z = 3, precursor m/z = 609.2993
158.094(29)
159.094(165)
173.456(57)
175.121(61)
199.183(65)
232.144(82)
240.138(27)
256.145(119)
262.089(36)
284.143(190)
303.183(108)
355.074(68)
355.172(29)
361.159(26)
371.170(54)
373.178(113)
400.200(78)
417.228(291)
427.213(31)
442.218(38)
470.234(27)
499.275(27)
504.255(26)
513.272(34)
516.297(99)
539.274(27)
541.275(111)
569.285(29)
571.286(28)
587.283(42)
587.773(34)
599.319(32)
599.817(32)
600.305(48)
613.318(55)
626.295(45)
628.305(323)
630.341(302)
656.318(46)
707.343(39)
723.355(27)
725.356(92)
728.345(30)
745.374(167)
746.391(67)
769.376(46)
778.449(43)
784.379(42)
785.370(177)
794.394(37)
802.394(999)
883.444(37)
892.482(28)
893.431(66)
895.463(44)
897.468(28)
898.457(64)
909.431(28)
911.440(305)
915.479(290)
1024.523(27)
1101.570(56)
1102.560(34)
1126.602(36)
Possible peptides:
#1 KEDPASPWLGDNVNAGR 0.99
Modified residues: none; Molecular formula: C78H120N24O27; Monoisotopic mass: 1824.8755 Da; Protein's organism: Fusobacterium nucleatum; Observed mass: 1824.876 Da; Order not fixed by the main ion series: K1-D3, A5-S6
Identified fragments:
158.094,y1-NH3
159.094,immonium W
175.121,y1
232.144,y2
240.138,b2-H2O
284.143,internal PW
303.183,y3
355.172,b3-H2O
373.178,b3
400.200,y4-NH3
417.228,y4
442.218,internal ASPW
470.234,b4
499.275,y5-NH3
504.255,b9-NH3^2+
516.297,y5
539.274,internal PASPW
541.275,b10^2+
569.285,internal PWLGD
599.817,y11^2+
600.305,a6
613.318,y6-NH3
628.305,b6
630.341,y6
707.343,b7-H2O
725.356,b7
728.345,y7-NH3
745.374,y7
784.379,y8-H2O
785.370,y8-NH3
802.394,y8
883.444,a8
893.431,b8-H2O
897.468,y9-H2O
898.457,y9-NH3
911.440,b8
915.479,y9
1024.523,b9
1101.570,y10

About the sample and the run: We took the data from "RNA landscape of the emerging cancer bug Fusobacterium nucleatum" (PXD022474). The biological source of the sample is Fusobacterium nucleatum subsp. nucleatum ATCC 23726. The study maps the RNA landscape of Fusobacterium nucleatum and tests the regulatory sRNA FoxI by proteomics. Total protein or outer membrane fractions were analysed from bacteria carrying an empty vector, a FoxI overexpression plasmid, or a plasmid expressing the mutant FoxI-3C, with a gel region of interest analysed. Sample conditions: strain: ATCC 23726. Digestion of the proteins employed trypsin. Mass spectrometer: Orbitrap Fusion. Fragmentation method: HCD.